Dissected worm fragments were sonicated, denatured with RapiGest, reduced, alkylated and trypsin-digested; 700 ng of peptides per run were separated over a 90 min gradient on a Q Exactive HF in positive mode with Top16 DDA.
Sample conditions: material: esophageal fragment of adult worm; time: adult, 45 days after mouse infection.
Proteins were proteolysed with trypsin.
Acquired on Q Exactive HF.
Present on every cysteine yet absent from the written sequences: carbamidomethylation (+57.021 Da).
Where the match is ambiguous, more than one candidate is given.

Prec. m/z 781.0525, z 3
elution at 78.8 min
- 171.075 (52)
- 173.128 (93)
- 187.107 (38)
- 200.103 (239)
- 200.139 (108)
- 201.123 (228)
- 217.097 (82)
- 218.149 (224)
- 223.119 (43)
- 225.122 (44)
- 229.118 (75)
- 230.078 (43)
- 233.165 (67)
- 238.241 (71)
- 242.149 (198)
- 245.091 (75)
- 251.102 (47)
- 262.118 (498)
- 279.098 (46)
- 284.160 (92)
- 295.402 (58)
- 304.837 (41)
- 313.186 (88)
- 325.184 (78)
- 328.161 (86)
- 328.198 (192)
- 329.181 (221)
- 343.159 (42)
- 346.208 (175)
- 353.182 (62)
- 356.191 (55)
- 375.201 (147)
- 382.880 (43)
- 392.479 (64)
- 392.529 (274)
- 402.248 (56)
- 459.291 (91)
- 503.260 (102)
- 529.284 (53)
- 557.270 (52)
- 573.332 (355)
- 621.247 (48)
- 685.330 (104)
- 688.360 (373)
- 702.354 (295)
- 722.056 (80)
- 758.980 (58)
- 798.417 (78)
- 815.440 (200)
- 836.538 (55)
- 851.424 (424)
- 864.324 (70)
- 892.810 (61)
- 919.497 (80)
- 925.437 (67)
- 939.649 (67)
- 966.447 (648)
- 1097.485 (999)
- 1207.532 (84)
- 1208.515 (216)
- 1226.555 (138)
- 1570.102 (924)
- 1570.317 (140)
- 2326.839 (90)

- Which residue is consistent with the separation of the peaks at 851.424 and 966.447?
  Peak-to-peak difference 115.023; matches aspartate (D), residue mass 115.027.

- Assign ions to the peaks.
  {"1097.485": "y9", "966.447": "y8", "262.118": "b2", "851.424": "y7", "688.360": "y6", "573.332": "y5", "702.354": "b6", "200.103": "internal QA", "201.123": "y2-17", "218.149": "y2", "329.181": "y3-17", "1208.515": "y10-17", "815.440": "b7", "242.149": "internal LQ", "328.198": "y3-18", "346.208": "y3", "375.201": "b3", "200.139": "y2-18", "685.330": "b6-17", "503.260": "b4", "459.291": "y4", "313.186": "internal LQA", "328.161": "internal QAQ", "1207.532": "y10-18", "798.417": "b7-17", "245.091": "b2-17", "356.191": "internal NLQ", "557.270": "b5-17", "251.102": "internal DY-28", "279.098": "internal DY", "230.078": "internal DN", "343.159": "internal DNL"}

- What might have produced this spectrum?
  #1 FNLQAQLTSLQMDYDNLQAK	near certain

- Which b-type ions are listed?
  b2, b3, b4, b6 and b7.

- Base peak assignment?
  m/z: 1097.485 | Ion: y9 | Description: the last 9 residues (MDYDNLQAK), charge 1+

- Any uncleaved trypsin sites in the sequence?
  No.